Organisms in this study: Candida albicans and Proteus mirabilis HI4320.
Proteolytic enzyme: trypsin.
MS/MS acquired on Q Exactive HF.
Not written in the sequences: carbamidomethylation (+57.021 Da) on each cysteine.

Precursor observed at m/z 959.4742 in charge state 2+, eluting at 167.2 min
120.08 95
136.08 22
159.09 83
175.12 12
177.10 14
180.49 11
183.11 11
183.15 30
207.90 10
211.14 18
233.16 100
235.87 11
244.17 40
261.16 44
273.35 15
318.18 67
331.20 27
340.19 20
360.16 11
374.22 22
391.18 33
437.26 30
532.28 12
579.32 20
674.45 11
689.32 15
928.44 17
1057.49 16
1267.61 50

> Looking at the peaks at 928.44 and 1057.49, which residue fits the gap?
Observed difference: 129.05. Matching residue: glutamate (E). Residue mass: 129.04.

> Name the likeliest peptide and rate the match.
1. FIGFWPIEGYEFTSPK, firm

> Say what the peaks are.
244.17  y(2)
331.20  y(3)
579.32  y(5)
928.44  y(8)
1057.49  y(9)
1267.61  y(11)
261.16  b(2)
318.18  b(3)
233.16  a(2)
183.15  int. PI-28
211.14  int. PI
340.19  int. PIE
391.18  int. GFW
689.32  int. PIEGYE
120.08  immonium F
136.08  immonium Y
159.09  immonium W

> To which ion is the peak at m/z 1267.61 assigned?
The m/z 1267.61 peak is y(11), meaning the last 11 residues (PIEGYEFTSPK), charge 1+.

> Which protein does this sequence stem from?
Flavodoxin (fldB, B4F0N1, Proteus mirabilis), residues 115 to 130.

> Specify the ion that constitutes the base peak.
The peak at m/z 233.16 comes from a(2), that is, the first 2 residues (FI), charge 1+, minus CO.